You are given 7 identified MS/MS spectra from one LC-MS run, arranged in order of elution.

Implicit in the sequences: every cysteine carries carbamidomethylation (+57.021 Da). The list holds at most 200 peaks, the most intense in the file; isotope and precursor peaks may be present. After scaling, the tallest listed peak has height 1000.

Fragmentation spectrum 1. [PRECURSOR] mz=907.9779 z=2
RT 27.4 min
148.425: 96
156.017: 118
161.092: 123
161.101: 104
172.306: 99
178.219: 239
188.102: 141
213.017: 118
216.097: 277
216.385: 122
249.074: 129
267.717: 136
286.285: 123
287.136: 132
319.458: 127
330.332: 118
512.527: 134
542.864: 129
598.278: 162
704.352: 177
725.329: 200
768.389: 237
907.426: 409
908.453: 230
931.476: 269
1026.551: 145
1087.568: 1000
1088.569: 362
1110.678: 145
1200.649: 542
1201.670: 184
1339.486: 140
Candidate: TANTNLIGVVQNGEEKK [good, 90%]
Peak annotations: NT-CO internal = 188.102; NT internal = 216.097; b3 = 287.136; b6-NH3 = 598.278; y6 = 704.352; b8-NH3 = 768.389; y8 = 931.476; y10 = 1087.568; y10 13C = 1088.569; y11 = 1200.649

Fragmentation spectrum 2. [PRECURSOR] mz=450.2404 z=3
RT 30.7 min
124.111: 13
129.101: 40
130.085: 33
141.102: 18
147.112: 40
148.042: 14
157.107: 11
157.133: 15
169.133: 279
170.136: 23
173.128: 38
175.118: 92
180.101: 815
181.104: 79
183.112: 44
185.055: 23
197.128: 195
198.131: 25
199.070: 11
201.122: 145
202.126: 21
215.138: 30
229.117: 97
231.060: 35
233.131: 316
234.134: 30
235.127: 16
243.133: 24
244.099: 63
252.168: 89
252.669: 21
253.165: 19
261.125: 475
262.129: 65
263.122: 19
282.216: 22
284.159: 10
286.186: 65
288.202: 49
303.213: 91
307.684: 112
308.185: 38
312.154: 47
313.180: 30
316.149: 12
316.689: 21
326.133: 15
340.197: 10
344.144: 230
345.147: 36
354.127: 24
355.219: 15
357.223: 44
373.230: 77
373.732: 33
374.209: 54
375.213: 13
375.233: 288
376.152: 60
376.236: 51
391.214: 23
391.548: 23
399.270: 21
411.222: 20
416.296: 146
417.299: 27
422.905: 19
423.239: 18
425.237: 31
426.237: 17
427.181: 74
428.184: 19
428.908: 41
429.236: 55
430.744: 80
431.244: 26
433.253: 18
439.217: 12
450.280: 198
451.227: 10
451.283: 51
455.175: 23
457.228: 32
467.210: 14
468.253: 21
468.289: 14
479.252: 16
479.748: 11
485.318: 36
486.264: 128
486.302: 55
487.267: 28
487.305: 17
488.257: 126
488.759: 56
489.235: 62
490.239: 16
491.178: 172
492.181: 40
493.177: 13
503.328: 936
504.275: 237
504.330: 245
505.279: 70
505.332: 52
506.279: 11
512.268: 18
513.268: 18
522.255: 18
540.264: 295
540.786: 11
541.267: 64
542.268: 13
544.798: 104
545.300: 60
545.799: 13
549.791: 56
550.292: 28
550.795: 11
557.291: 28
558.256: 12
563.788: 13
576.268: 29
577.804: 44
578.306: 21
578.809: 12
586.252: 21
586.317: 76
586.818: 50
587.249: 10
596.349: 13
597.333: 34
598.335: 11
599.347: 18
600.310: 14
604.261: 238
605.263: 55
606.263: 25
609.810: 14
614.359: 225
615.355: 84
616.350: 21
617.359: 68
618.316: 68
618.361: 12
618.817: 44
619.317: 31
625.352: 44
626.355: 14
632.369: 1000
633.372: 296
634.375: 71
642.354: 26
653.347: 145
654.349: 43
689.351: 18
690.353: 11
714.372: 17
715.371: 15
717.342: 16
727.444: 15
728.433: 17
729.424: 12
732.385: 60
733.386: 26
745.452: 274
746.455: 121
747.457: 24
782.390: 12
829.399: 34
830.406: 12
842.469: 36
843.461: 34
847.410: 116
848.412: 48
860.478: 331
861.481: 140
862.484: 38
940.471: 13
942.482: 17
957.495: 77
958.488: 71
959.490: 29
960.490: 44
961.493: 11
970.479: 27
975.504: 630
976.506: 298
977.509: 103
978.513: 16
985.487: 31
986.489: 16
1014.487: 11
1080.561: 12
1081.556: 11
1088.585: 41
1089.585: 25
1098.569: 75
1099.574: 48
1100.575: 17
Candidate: LM(+15.99)IDDIESLRK [firm, 99%]
Peak annotations: y1-H2O = 129.101; y1-NH3 = 130.085; y1 = 147.112; SL-CO internal = 173.128; SL-H2O internal = 183.112; b2-CH4SO = 197.128; b2-CH4SO 13C = 198.131; SL internal = 201.122; SL internal 13C = 202.126; IE-CO internal = 215.138; ID internal = 229.117; DD internal = 231.060; a2 = 233.131; a2 13C = 234.134; IE internal = 243.133; y4(2+) = 252.168; y4(2+) 13C = 252.669; b2 = 261.125; b2 13C = 262.129; y2-NH3 = 286.186; y2 = 303.213; y5-H2O(2+) = 307.684; y5-H2O(2+) 13C = 308.185; y5(2+) = 316.689; IDD internal = 344.144; IDD internal 13C = 345.147; SLR internal = 357.223; y6(2+) = 373.230; y6(2+) 13C = 373.732; b3 = 374.209; b3 13C = 375.213; M(+15.99)ID internal = 376.152; y3-NH3 = 399.270; y3 = 416.296; y3 13C = 417.299; b4-CH4SO = 425.237; b4-CH4SO 13C = 426.237; prec-CH4SO(3+) = 428.908; y7(2+) = 430.744; y7(2+) 13C = 431.244; IDDI internal = 457.228; y8-H2O(2+) = 479.252; y8-NH3(2+) = 479.748; y4-H2O = 485.318; ESLR internal = 486.264; y4-NH3 = 486.302; ESLR internal 13C = 487.267; y4-NH3 13C = 487.305; y8(2+) = 488.257; y8(2+) 13C = 488.759; b4 = 489.235; b4 13C = 490.239; M(+15.99)IDD internal = 491.178; M(+15.99)IDD internal 13C = 492.181; y4 = 503.328; y4 13C = 504.330; y4 13C2 = 505.332; b5-CH4SO = 540.264; b5-CH4SO 13C = 541.267; b5-CH4SO 13C2 = 542.268; y9(2+) = 544.798; y9(2+) 13C = 545.300; y9(2+) 13C2 = 545.799; a5 = 576.268; b5-H2O = 586.252; y10-CH4SO(2+) = 586.317; y10-CH4SO(2+) 13C = 586.818; b5 = 604.261; b5 13C = 605.263; b5 13C2 = 606.263; y5-H2O = 614.359; y10(2+) = 618.316; y10(2+) 13C = 618.817; y10(2+) 13C2 = 619.317; y5 = 632.369; y5 13C = 633.372; y5 13C2 = 634.375; b6-CH4SO = 653.347; b6-CH4SO 13C = 654.349; a6 = 689.351; a6 13C = 690.353; b6 = 717.342; y6-H2O = 727.444; y6-NH3 = 728.433; y6 = 745.452; y6 13C = 746.455; y6 13C2 = 747.457; b7-CH4SO = 782.390; y7-H2O = 842.469; y7-NH3 = 843.461; y7 = 860.478; y7 13C = 861.481; y7 13C2 = 862.484; y8-H2O = 957.495; y8 = 975.504; y8 13C = 976.506; y8 13C2 = 977.509; y8 13C3 = 978.513; y9 = 1088.585; y9 13C = 1089.585

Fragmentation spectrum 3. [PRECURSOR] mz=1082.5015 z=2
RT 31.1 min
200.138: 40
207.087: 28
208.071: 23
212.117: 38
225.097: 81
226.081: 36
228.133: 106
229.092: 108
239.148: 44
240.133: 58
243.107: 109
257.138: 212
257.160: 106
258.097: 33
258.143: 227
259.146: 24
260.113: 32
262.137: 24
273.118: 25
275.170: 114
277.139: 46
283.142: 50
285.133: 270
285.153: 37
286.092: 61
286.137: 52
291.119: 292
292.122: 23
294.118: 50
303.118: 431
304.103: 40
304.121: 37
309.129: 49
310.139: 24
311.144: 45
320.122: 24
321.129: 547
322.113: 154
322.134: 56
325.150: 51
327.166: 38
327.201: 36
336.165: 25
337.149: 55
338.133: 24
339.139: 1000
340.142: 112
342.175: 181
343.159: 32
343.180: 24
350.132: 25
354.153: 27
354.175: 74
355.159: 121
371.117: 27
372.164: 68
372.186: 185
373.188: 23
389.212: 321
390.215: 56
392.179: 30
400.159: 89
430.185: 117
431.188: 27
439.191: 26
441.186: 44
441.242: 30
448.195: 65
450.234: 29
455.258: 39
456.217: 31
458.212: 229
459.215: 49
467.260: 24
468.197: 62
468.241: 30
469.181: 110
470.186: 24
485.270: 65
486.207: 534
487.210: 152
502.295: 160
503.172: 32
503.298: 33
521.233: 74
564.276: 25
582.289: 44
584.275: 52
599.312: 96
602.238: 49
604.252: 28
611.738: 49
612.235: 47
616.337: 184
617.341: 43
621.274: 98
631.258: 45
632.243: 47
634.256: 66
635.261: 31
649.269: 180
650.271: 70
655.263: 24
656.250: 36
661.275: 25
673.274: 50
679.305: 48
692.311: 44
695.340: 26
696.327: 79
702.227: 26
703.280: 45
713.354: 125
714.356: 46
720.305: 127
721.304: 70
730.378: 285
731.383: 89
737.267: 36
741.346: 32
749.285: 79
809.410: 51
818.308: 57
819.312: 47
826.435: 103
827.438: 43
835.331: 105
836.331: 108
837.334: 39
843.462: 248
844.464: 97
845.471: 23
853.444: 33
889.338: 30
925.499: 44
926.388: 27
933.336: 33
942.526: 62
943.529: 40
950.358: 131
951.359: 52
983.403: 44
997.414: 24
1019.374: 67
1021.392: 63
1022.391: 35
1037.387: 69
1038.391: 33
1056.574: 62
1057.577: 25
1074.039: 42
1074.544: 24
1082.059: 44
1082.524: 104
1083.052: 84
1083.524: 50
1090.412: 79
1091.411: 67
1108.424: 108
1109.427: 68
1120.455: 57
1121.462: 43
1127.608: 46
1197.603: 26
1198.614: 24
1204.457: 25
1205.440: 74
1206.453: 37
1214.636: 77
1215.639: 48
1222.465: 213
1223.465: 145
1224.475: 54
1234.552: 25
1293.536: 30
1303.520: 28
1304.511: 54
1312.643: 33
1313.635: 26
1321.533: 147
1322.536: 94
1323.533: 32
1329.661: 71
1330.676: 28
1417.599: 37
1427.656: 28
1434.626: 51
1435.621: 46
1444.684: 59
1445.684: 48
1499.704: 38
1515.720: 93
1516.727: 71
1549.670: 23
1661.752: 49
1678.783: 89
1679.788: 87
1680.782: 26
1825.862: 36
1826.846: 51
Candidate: NSHFYADDSANVLNNLNQK [firm, 99%]
Peak annotations: LN-CO internal = 200.138; SH-H2O internal = 207.087; SH internal = 225.097; LN internal = 228.133; NN internal = 229.092; NQ internal = 243.107; HF-CO internal = 257.138; y2-H2O = 257.160; y2-NH3 = 258.143; y2-NH3 13C = 259.146; SAN internal = 273.118; y2 = 275.170; HF internal = 285.133; ANV internal = 285.153; HF internal 13C = 286.137; a3 = 311.144; b3-H2O = 321.129; b3-NH3 = 322.113; b3-H2O 13C = 322.134; NVL internal = 327.201; b3 = 339.139; b3 13C = 340.142; LNN internal = 342.175; LNN internal 13C = 343.180; YAD internal = 350.132; SHF-H2O internal = 354.153; SHF internal = 372.164; y3-NH3 = 372.186; y3-NH3 13C = 373.188; y3 = 389.212; y3 13C = 390.215; NVLN internal = 441.242; HFY internal = 448.195; LNNL internal = 455.258; NNLN internal = 456.217; a4 = 458.212; a4 13C = 459.215; b4-H2O = 468.197; b4-NH3 = 469.181; b4-NH3 13C = 470.186; y4-NH3 = 485.270; b4 = 486.207; b4 13C = 487.210; y4 = 502.295; y4 13C = 503.298; y5-NH3 = 599.312; b11(2+) = 611.738; b11(2+) 13C = 612.235; y5 = 616.337; y5 13C = 617.341; a5 = 621.274; b5-H2O = 631.258; b5-NH3 = 632.243; b5 = 649.269; b5 13C = 650.271; b12(2+) = 661.275; a6 = 692.311; b6-NH3 = 703.280; y6-NH3 = 713.354; y6-NH3 13C = 714.356; b6 = 720.305; b6 13C = 721.304; y6 = 730.378; y6 13C = 731.383; b7-NH3 = 818.308; b7-NH3 13C = 819.312; y7-NH3 = 826.435; y7-NH3 13C = 827.438; b7 = 835.331; b7 13C = 836.331; b7 13C2 = 837.334; y7 = 843.462; y7 13C = 844.464; y7 13C2 = 845.471; y8-NH3 = 925.499; b8-NH3 = 933.336; y8 = 942.526; y8 13C = 943.529; b8 = 950.358; b8 13C = 951.359; b9-H2O = 1019.374; b9 = 1037.387; b9 13C = 1038.391; y9 = 1056.574; y9 13C = 1057.577; b10-H2O = 1090.412; b10-H2O 13C = 1091.411; b10 = 1108.424; b10 13C = 1109.427; y10 = 1127.608; y11-NH3 = 1197.603; y11-NH3 13C = 1198.614; b11-H2O = 1204.457; b11-NH3 = 1205.440; b11-NH3 13C = 1206.453; y11 = 1214.636; y11 13C = 1215.639; b11 = 1222.465; b11 13C = 1223.465; b11 13C2 = 1224.475; a12 = 1293.536; b12-H2O = 1303.520; b12-NH3 = 1304.511; y12-NH3 = 1312.643; y12-NH3 13C = 1313.635; b12 = 1321.533; b12 13C = 1322.536; b12 13C2 = 1323.533; y12 = 1329.661; y12 13C = 1330.676; b13-NH3 = 1417.599; y13-NH3 = 1427.656; b13 = 1434.626; b13 13C = 1435.621; y13 = 1444.684; y13 13C = 1445.684; y14 = 1515.720; y14 13C = 1516.727; y15-NH3 = 1661.752; y15 = 1678.783; y15 13C = 1679.788; y15 13C2 = 1680.782; y16 = 1825.862

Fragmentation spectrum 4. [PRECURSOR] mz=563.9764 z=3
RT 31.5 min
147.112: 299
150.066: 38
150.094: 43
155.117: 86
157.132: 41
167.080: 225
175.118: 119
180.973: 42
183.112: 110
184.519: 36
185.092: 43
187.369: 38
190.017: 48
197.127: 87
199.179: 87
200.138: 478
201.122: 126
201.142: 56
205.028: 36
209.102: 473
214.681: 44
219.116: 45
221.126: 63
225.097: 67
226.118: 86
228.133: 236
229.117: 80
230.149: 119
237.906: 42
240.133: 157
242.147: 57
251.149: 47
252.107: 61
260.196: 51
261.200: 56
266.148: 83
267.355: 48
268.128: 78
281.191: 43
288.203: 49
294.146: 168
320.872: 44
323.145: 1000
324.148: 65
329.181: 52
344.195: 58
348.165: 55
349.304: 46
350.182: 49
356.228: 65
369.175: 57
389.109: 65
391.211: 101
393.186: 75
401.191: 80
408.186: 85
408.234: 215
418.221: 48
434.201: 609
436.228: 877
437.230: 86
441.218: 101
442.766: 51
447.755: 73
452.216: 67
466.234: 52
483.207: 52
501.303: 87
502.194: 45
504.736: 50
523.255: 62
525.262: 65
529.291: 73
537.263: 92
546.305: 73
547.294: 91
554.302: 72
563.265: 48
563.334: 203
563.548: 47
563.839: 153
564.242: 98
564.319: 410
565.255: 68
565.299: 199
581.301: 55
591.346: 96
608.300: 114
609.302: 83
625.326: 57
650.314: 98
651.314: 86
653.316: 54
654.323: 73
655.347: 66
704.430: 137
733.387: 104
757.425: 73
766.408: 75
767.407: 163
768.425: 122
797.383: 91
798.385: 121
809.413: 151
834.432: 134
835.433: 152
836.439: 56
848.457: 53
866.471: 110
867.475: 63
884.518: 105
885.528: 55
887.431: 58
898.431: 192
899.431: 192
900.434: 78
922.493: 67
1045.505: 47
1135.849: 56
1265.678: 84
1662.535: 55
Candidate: IDKEVSHIIFTIM(+15.99)K [good, 90%]
Peak annotations: y1 = 147.112; a2 = 201.122; b2 = 229.117; y2-CH4SO = 230.149; y2 = 294.146; y5-CH4SO = 591.346; y5 = 655.347; y6-CH4SO = 704.430; y6 = 768.425; b7 = 809.413; b8 = 922.493; b11-H2O = 1265.678
Further peaks fit a co-eluting peptide: NLTFGM(+15.99)DLAK [z=2] - b2 = 228.133; b3 = 329.181; y6 = 650.314; y7 = 797.383; y8 = 898.431

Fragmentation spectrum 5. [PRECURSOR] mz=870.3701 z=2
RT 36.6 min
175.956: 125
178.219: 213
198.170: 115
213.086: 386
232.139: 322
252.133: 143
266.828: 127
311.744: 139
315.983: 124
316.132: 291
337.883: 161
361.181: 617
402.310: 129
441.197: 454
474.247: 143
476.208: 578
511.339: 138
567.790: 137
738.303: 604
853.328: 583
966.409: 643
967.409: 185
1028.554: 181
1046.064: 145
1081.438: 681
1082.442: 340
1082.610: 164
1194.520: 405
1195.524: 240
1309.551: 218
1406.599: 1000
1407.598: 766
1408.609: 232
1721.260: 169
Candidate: VSM(+15.99)PDIDIDFDDEGR [firm, 99%]
Peak annotations: PD internal = 213.086; y2 = 232.139; b3-H2O = 316.132; y3 = 361.181; PDID internal = 441.197; y4 = 476.208; y6 = 738.303; y7 = 853.328; y8 = 966.409; y8 13C = 967.409; y9 = 1081.438; y9 13C = 1082.442; y10 = 1194.520; y10 13C = 1195.524; y11 = 1309.551; y12 = 1406.599; y12 13C = 1407.598; y12 13C2 = 1408.609

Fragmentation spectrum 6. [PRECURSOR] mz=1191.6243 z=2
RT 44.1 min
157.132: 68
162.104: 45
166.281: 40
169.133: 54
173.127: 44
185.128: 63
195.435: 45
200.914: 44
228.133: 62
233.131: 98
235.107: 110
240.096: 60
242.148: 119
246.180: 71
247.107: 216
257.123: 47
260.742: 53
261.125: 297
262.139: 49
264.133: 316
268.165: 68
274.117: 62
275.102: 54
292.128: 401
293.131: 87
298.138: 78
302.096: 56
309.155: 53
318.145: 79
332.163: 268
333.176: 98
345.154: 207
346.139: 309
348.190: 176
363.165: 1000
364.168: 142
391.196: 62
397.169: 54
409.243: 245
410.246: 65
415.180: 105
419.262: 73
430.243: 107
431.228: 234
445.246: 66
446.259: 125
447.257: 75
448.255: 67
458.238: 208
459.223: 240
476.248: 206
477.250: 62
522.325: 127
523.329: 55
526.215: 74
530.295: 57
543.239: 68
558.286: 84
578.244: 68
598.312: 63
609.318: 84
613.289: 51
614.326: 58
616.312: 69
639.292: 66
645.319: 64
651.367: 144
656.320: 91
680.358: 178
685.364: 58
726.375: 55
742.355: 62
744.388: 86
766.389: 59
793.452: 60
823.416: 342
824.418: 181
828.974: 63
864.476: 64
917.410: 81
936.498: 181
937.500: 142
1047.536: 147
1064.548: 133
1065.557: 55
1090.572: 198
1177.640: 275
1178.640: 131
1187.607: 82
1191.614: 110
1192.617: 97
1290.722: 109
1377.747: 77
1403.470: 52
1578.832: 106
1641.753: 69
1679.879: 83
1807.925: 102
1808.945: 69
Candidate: QYALVGATSNSILQLGDEIYVK [firm, 99%]
Peak annotations: AL-CO internal = 157.132; AL internal = 185.128; VGA internal = 228.133; YA internal = 235.107; LQ internal = 242.148; y2 = 246.180; a2 = 264.133; b2-H2O = 274.117; b2-NH3 = 275.102; b2 = 292.128; b2 13C = 293.131; GDE internal = 302.096; b3-H2O = 345.154; b3-NH3 = 346.139; YAL internal = 348.190; b3 = 363.165; b3 13C = 364.168; y3 = 409.243; y3 13C = 410.246; LGDE internal = 415.180; YALV internal = 447.257; a4 = 448.255; b4-H2O = 458.238; b4-NH3 = 459.223; b4 = 476.248; b4 13C = 477.250; y4 = 522.325; y4 13C = 523.329; b5-NH3 = 558.286; b6-H2O = 614.326; y5 = 651.367; b7-H2O = 685.364; y6 = 766.389; y7 = 823.416; y7 13C = 824.418; y8 = 936.498; y8 13C = 937.500; y9-NH3 = 1047.536; y9 = 1064.548; y9 13C = 1065.557; y10 = 1177.640; y10 13C = 1178.640; b12-H2O = 1187.607; y11 = 1290.722; y12 = 1377.747; y14 = 1578.832; y15 = 1679.879; y17 = 1807.925

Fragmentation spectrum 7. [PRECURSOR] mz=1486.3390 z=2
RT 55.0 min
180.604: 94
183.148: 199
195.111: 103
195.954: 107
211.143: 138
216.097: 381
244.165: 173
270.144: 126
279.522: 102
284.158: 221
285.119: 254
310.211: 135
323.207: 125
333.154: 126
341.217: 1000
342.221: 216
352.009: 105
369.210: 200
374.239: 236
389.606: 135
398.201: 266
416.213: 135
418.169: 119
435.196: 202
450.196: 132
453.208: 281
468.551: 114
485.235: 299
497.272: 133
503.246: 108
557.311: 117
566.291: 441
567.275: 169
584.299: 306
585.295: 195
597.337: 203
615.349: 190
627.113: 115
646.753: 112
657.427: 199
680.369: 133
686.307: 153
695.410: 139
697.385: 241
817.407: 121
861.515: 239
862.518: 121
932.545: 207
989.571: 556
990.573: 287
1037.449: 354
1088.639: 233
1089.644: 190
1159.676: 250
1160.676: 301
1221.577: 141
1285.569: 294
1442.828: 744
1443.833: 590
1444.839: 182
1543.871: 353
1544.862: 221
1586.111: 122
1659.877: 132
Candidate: NTSLSVLPIVGTFVTPSVAVGAGFGLINIK [good, 90%]
Peak annotations: LP-CO internal = 183.148; LP internal = 211.143; b2 = 216.097; PSV internal = 284.158; b3-H2O = 285.119; VLP internal = 310.211; GAGF internal = 333.154; LIN internal = 341.217; LIN internal 13C = 342.221; y3 = 374.239; b4-H2O = 398.201; b4 = 416.213; b5-H2O = 485.235; b5 = 503.246; b6-H2O = 584.299; PIVGTF internal = 615.349; y6 = 657.427; b7-H2O = 697.385; y8 = 861.515; y8 13C = 862.518; y9 = 932.545; y10 = 989.571; y10 13C = 990.573; y11 = 1088.639; y11 13C = 1089.644; y12 = 1159.676; y12 13C = 1160.676; y15 = 1442.828; y15 13C = 1443.833; y15 13C2 = 1444.839; y16 = 1543.871; y16 13C = 1544.862

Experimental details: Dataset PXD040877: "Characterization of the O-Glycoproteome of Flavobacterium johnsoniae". This one is from Flavobacterium johnsoniae UW101. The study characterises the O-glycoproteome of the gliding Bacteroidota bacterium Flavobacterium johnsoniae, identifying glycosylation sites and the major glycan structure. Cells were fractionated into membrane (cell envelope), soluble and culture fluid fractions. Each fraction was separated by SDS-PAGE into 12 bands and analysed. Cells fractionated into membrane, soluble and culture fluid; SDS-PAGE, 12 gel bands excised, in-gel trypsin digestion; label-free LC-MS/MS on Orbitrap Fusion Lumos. Digestion: trypsin. MS/MS acquired on Orbitrap Fusion Lumos.